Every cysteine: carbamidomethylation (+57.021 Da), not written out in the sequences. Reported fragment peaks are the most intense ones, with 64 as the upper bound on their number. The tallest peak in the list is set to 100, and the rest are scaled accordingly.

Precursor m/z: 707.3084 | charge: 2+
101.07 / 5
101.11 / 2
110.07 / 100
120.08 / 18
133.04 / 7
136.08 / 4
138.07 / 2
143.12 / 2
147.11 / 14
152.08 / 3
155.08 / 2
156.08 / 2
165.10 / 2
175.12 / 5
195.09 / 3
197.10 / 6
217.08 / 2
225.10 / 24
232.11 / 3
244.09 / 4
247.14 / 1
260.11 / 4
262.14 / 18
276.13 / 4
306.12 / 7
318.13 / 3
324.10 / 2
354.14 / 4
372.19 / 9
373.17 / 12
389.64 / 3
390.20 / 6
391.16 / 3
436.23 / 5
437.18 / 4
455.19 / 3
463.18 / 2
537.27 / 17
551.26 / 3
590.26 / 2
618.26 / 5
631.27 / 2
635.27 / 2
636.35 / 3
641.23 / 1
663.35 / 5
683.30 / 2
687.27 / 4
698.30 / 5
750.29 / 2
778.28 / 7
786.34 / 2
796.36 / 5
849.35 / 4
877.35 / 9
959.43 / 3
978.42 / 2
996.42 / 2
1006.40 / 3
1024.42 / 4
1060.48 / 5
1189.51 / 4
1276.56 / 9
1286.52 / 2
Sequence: HSETYCVFQDK
Probability: 99%
Competing matches: none found
Modified residues: only the fixed ones; Formula: C61H88N16O21S; Calculated monoisotopic mass: 1412.6031 Da; Backbone bonds with an ion: 10 of 10; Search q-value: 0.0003; Taxon: Canis lupus; Neutral mass: 1412.602 Da; Order not shown by the fragments: none
Matched peaks: 147.11 y(1) | 262.14 y(2) | 390.20 y(3) | 537.27 y(4) | 636.35 y(5) | 796.36 y(6) | 959.43 y(7) | 1060.48 y(8) | 1189.51 y(9) | 1276.56 y(10) | 225.10 b(2) | 354.14 b(3) | 455.19 b(4) | 618.26 b(5) | 778.28 b(6) | 389.64 b(6) 2+ | 877.35 b(7) | 1024.42 b(8) | 372.19 y(3)-H2O | 373.17 y(3)-NH3 | 437.18 b(4)-H2O | 1006.40 b(8)-H2O | 197.10 a(2) | 590.26 a(5) | 750.29 a(6) | 849.35 a(7) | 996.42 a(8) | 698.30 precursor-H2O 2+ | 217.08 int(SE) | 232.11 int(CV-CO) | 244.09 int(QD) | 247.14 int(VF) | 260.11 int(CV) | 276.13 int(FQ) | 324.10 int(YC) | 391.16 int(FQD) | 101.07 immonium Q | 101.11 immonium K | 110.07 immonium H | 120.08 immonium F | 133.04 immonium C(cam) | 136.08 immonium Y

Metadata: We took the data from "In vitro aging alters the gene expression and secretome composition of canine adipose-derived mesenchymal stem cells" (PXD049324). Sample species: Canis lupus familiaris. Sample conditions: strain: adipose-derived mesenchymal stem cells; material: secretome (conditioned culture medium); health: healthy donor; medium: serum-free DMEM low glucose, 48 h; extract: TCA/deoxycholate protein precipitation, trypsin digest. Peptides were generated by digestion with trypsin. Instrument for these spectra: Q Exactive Plus.